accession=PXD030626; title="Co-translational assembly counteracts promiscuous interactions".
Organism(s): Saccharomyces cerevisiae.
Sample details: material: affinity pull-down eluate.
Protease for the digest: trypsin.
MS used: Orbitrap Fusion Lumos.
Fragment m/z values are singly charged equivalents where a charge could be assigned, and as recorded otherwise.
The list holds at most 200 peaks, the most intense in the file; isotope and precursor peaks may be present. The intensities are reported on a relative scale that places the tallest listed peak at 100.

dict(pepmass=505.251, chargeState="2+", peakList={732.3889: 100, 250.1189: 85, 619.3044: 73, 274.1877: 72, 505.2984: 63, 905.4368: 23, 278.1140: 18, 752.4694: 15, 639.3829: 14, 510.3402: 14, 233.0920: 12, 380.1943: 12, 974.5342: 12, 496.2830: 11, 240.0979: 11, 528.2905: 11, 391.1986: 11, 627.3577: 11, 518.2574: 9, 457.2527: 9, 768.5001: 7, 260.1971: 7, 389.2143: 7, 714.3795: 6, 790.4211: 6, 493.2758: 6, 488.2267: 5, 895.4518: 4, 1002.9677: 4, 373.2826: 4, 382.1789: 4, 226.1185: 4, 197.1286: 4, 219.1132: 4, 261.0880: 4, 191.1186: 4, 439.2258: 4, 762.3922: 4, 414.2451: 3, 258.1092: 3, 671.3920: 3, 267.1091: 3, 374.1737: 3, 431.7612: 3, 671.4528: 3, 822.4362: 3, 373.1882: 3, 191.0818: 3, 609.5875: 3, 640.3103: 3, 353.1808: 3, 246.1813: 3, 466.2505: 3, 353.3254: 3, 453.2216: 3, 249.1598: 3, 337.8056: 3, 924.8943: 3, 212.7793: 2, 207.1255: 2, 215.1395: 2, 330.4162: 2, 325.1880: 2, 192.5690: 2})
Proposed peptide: NYLTEDVR
Estimated probability: 99%
Could also be: n/a
PTMs: none; Formula: C43H68N12O16; Backbone bonds with an ion: 6 of 7; Species: Saccharomyces cerevisiae; Measured neutral mass: 1008.487 Da; Residues the ladder does not order: V7-R8
Peaks accounted for:
y2	274.1877
y3	389.2143
y4	518.2574
y5	619.3044
y6	732.3889
y7	895.4518
b2	278.1140
b3	391.1986
y6-H2O	714.3795
y7-H2O++	439.2258
b2-NH3	261.0880
b3-H2O	373.1882
b3-NH3	374.1737
a2	250.1189
internal LT-H2O	197.1286
internal LT	215.1395